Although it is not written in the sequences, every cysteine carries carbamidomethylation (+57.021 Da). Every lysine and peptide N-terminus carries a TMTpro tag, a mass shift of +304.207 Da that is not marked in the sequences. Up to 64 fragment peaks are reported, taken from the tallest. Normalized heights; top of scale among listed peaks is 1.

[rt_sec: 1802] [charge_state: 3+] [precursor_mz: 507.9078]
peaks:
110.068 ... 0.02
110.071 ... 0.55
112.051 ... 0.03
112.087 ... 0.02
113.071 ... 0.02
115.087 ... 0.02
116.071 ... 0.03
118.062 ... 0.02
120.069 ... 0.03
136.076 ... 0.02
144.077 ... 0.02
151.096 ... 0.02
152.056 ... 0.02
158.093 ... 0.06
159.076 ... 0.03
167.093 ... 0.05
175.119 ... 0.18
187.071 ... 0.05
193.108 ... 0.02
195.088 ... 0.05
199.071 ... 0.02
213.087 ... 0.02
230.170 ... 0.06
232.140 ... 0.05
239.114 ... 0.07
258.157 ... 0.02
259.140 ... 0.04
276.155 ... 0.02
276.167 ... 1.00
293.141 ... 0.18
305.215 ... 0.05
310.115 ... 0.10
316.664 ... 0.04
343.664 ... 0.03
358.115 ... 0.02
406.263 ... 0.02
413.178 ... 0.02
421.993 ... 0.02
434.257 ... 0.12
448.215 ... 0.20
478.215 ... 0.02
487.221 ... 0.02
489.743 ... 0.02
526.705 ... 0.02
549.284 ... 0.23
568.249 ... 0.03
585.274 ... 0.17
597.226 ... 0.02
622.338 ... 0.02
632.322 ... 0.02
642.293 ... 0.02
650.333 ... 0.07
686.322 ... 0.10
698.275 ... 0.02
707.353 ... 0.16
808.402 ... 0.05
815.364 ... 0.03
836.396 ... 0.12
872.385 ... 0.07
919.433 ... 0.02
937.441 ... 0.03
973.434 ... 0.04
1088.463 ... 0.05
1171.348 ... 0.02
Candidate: EDTGETHGDTR
Match probability: 0.99
Theoretical neutral mass: 1520.7028 Da
Mass error: -0.8 ppm
Intensity explained: 86%
Backbone bonds with an ion: 9 of 10
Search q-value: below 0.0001
Taxon: Homo sapiens
Order not shown by the fragments: G8-D9
Peak identities: y1 at 175.119, y2 at 276.167, y4 at 448.215, y5 at 585.274, y5 2+ at 293.141, y6 at 686.322, y6 2+ at 343.664, y7 at 815.364, y8 at 872.385, y9 at 973.434, y9 2+ at 487.221, y10 at 1088.463, b1 at 434.257, b2 at 549.284, b3 at 650.333, b4 at 707.353, b5 at 836.396, b6 at 937.441, y1-NH3 at 158.093, y2-H2O at 258.157, y2-NH3 at 259.140, y5-NH3 at 568.249, y9-H2O 2+ at 478.215, b3-H2O at 632.322, b6-H2O at 919.433, a1 at 406.263, a3 at 622.338, a5 at 808.402, TG internal at 159.076, HG-CO internal at 167.093, GE internal at 187.071, HG internal at 195.088, TH internal at 239.114, HGD internal at 310.115, imm H at 110.071, imm R-NH3 at 112.087, intact tag at 305.215

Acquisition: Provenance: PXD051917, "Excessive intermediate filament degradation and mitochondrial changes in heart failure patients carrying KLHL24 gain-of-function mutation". The biological material was derived from Homo sapiens. The protease here was trypsin. For these measurements the instrument was Orbitrap Exploris 480 and fragmentation was done by HCD.